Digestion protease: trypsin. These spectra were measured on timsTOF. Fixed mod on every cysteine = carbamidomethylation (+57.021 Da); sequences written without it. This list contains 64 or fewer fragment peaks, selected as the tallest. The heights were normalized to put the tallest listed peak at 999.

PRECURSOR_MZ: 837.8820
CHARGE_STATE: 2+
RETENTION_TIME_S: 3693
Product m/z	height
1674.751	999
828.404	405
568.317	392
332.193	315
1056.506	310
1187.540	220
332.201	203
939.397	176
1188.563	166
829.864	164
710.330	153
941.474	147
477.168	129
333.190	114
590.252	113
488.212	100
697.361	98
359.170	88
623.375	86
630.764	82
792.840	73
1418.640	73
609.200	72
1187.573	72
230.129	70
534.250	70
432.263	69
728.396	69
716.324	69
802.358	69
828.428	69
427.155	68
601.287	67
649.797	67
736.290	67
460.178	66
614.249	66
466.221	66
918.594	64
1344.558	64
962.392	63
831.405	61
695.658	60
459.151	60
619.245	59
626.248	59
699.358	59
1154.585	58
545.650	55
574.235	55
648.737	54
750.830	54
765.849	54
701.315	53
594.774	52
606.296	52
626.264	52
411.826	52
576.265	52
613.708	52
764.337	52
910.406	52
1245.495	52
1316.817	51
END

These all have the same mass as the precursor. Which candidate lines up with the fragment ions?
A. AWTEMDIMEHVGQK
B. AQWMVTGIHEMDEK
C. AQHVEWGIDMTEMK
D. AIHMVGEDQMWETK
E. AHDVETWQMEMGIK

Choose A, AWTEMDIMEHVGQK.

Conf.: 99%
Marked peaks: a2+ = 230.129, y3+ = 332.193, b3+ = 359.170, b4+ = 488.212, y5+ = 568.317, b5+ = 619.245, y11-H2O++ = 649.797, y6+ = 697.361, y13++ = 802.358, y7+ = 828.404, y8+ = 941.474, y9+ = 1056.506, y10+ = 1187.540, precursor+ = 1674.751